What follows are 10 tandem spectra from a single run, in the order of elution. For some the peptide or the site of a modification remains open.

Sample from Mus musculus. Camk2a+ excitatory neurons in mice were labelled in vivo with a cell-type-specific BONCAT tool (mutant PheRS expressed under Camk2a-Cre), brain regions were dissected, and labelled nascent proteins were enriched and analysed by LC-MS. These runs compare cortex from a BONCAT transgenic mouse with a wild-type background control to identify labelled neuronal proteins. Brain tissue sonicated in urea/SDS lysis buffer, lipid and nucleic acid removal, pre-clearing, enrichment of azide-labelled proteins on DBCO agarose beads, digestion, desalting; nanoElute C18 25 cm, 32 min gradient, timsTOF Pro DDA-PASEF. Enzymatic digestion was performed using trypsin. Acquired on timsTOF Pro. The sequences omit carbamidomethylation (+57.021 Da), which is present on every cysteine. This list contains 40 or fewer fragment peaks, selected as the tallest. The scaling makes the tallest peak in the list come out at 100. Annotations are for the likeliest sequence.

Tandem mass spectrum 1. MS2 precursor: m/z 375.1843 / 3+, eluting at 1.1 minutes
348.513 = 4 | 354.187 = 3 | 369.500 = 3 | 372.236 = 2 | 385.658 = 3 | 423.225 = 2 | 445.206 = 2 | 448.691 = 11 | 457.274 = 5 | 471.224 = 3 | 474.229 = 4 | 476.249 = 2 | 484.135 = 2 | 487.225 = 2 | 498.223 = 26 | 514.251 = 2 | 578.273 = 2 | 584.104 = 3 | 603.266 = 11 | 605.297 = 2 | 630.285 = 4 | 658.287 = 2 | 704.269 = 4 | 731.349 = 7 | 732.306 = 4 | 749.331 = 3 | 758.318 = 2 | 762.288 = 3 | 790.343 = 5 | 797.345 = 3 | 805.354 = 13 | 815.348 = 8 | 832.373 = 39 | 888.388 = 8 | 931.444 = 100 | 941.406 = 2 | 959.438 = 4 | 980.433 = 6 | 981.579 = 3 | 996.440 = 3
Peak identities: 931.444 is y7-CH4SO; 832.373 is y6-CH4SO; 498.223 is y7++; 603.266 is y4-NH3; 448.691 is y6++; 732.306 is y5-NH3; 474.229 is y3-NH3; 749.331 is y5; 487.225 is b4-NH3
First choice: KVM[Oxidation]EECRR
Confidence in the match: 0.90

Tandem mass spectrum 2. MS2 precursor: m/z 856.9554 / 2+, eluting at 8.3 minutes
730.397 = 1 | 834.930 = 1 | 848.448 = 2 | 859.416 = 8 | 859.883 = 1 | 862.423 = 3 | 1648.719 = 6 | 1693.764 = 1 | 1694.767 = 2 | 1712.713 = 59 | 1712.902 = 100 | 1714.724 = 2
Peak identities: 1712.902 is p; 848.448 is p-NH3++
First choice: RLSQRPTAEELEQR
Confidence in the match: 0.60

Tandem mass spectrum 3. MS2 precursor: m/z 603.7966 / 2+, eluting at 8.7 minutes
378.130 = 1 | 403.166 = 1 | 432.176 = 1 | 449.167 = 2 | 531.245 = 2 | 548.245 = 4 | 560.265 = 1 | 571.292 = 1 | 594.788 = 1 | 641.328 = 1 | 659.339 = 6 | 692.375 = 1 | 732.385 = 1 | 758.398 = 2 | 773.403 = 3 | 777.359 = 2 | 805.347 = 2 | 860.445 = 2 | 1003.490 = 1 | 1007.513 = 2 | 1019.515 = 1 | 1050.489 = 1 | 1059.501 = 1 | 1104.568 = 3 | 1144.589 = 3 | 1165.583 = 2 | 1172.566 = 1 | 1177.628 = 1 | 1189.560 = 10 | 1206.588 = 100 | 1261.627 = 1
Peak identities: 1206.588 is p; 659.339 is y6; 548.245 is b4; 805.347 is b6; 1050.489 is y9; 641.328 is y6-H2O; 594.788 is p-H2O++
First choice: RFEDQELGGR
Confidence in the match: 0.90

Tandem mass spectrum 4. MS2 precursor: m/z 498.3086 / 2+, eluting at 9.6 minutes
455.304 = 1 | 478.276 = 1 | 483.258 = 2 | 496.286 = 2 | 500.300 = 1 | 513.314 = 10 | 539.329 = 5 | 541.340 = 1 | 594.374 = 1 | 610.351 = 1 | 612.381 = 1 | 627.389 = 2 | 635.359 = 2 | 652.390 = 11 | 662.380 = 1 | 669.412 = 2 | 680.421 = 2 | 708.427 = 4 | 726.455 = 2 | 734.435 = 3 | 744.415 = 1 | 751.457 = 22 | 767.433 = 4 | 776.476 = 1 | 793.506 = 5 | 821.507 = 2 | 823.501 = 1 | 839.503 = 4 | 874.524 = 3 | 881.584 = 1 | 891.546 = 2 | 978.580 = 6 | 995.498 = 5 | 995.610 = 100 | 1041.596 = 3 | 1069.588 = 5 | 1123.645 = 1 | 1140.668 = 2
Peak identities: 751.457 is y6-NH3; 652.390 is y5-NH3; 513.314 is y4; 708.427 is b6; 496.286 is y4-NH3; 669.412 is y5; 821.507 is b7; 881.584 is y7
First choice: NIVRPQLR
Confidence in the match: 0.99

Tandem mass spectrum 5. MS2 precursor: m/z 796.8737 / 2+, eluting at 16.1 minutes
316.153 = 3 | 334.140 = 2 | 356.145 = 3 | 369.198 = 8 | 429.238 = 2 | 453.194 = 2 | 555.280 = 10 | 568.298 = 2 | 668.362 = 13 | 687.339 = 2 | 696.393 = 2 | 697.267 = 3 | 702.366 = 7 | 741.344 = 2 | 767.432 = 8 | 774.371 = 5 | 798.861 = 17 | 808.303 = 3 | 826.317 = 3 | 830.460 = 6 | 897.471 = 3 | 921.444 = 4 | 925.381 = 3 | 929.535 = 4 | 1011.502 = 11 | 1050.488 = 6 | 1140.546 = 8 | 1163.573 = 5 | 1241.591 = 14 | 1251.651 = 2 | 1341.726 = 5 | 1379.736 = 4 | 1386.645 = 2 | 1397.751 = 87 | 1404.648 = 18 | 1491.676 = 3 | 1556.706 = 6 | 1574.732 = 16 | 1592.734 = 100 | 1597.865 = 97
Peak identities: 1592.734 is p; 1404.648 is y11; 1241.591 is y10; 668.362 is y5; 1011.502 is y8; 555.280 is y4; 369.198 is y3; 1140.546 is y9; 767.432 is y6; 697.267 is b6; 925.381 is b8; 1491.676 is y12; 826.317 is b7; 808.303 is b7-H2O; 1386.645 is y11-H2O; 334.140 is b3-H2O; 453.194 is b4
First choice: TSYTEDEVLWGHR
Confidence in the match: 0.99

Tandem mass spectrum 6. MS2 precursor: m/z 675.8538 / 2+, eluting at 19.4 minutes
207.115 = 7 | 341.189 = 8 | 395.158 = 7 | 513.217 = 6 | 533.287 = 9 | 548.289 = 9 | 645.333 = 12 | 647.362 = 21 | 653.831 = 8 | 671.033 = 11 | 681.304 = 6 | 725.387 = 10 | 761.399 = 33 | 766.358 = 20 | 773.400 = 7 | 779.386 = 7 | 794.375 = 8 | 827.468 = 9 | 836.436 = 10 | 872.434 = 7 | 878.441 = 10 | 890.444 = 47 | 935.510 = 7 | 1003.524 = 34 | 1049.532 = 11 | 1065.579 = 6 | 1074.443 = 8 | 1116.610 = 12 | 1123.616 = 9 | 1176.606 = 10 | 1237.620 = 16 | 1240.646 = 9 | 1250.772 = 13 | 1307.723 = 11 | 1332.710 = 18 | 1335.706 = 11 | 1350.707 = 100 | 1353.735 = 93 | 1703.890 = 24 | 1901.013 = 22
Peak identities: 1350.707 is p; 890.444 is y8; 1003.524 is y9; 761.399 is y7; 647.362 is y6; 1116.610 is y10; 207.115 is a2; 872.434 is y8-H2O
First choice: AYLLENGVCIAK
Confidence in the match: 0.90

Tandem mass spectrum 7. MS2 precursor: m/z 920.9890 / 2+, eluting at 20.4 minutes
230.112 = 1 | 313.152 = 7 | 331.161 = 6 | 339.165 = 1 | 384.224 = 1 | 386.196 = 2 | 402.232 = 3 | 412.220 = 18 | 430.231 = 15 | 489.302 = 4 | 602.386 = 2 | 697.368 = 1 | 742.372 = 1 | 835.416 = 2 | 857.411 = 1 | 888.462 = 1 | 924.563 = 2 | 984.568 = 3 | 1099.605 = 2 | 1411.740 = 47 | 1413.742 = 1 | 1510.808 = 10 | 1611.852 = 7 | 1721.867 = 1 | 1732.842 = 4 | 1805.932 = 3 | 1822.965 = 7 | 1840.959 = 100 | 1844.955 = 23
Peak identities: 1840.959 is p; 1411.740 is y13; 412.220 is b4-H2O; 430.231 is b4; 1510.808 is y14; 313.152 is b3-H2O; 1611.852 is y15; 331.161 is b3; 489.302 is y4; 984.568 is y9; 402.232 is a4; 602.386 is y5; 1099.605 is y10; 697.368 is y13-H2O++; 230.112 is b2; 742.372 is b7
First choice: TQTVPNTDGPDLLTLQK
Confidence in the match: 0.90

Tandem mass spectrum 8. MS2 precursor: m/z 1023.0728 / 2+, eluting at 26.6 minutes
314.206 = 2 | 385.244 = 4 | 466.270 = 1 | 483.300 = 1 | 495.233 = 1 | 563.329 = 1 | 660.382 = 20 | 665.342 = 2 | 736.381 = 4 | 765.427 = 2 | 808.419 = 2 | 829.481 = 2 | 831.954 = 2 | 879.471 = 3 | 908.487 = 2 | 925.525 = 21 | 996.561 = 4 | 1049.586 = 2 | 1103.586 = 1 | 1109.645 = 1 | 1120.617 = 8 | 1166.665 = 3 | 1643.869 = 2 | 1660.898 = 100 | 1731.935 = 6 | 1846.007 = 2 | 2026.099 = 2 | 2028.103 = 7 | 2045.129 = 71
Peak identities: 1660.898 is y16; 2045.129 is p; 925.525 is y9; 660.382 is y6; 1120.617 is b11; 1731.935 is y17; 385.244 is b4; 996.561 is y10; 879.471 is b8; 1166.665 is y12; 765.427 is b7; 1049.586 is b10; 1643.869 is y16-NH3; 314.206 is b3; 665.342 is internal-PPWNGL; 563.329 is y5; 1103.586 is b11-NH3; 495.233 is internal-PPWN; 1109.645 is y11
First choice: VTLAPPWNGLAPPAPPPPPR
Confidence in the match: 0.99

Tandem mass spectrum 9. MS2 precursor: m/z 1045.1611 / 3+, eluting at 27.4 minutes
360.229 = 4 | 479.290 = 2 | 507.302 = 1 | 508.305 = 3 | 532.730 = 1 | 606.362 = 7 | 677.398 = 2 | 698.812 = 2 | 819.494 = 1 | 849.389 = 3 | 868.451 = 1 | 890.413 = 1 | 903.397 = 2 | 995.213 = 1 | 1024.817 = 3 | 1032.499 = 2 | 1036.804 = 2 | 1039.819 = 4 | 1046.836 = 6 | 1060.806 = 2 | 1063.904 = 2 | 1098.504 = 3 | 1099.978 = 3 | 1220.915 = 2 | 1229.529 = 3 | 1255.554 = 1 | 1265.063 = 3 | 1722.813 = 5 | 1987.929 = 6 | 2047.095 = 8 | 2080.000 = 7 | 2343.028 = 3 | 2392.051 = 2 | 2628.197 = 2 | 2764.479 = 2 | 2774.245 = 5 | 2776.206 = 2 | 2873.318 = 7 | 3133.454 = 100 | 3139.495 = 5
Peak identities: 3133.454 is p; 2873.318 is y25; 606.362 is b5; 1722.813 is y15; 2774.245 is y24; 360.229 is b3; 849.389 is y7; 2343.028 is y20; 677.398 is b6; 698.812 is y12++; 507.302 is b4; 1255.554 is y22-H2O++
First choice: FLVFVANFDENDPKTFEGVDPQNTSM[Oxidation]R
Confidence in the match: 0.90

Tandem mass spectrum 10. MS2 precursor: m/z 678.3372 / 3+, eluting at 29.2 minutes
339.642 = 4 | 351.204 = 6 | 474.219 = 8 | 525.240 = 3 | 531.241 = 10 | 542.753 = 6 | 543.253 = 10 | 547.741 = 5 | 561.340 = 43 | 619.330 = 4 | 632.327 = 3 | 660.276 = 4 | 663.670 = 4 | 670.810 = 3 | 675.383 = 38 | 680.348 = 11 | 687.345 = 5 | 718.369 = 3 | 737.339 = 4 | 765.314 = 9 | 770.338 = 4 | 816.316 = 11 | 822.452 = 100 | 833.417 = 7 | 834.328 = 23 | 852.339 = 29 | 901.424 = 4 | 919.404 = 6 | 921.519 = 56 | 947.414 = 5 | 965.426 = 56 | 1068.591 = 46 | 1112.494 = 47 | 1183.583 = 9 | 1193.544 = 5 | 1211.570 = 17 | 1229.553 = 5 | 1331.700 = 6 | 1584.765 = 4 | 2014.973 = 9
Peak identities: 822.452 is y7; 921.519 is y8; 965.426 is b9; 1112.494 is b10; 1068.591 is y9; 561.340 is y5; 675.383 is y6; 852.339 is b8; 834.328 is b8-H2O; 1211.570 is b11; 531.241 is b5; 765.314 is b7; 474.219 is b4; 351.204 is y3; 547.741 is b10-H2O++; 947.414 is b9-H2O; 1193.544 is b11-H2O; 339.642 is b6++; 901.424 is b9-CH4SO; 670.810 is b12-H2O++
First choice: DKETGM[Oxidation]SSLFVFNPIFGK
Confidence in the match: 0.99